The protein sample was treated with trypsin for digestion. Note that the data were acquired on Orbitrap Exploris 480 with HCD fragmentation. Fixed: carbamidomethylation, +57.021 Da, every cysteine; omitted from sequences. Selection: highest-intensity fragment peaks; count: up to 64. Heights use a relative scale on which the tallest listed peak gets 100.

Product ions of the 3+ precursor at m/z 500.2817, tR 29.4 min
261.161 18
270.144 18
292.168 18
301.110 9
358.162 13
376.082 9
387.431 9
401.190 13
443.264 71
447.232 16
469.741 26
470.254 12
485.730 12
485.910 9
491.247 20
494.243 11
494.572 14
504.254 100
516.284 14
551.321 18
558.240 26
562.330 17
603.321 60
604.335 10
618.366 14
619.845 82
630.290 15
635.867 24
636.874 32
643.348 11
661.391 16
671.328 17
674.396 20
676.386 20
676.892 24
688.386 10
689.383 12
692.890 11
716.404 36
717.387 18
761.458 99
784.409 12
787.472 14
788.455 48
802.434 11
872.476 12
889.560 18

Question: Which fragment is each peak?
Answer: 551.32 -> y5; 761.46 -> y7; 889.56 -> y8; 562.33 -> y10²⁺; 619.85 -> y11²⁺; 676.39 -> y12²⁺; 261.16 -> b2; 516.28 -> int. PIFAS; 676.89 -> y12²⁺ M+1

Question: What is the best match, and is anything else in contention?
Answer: FLDAYKPIFASVK - very high, 99%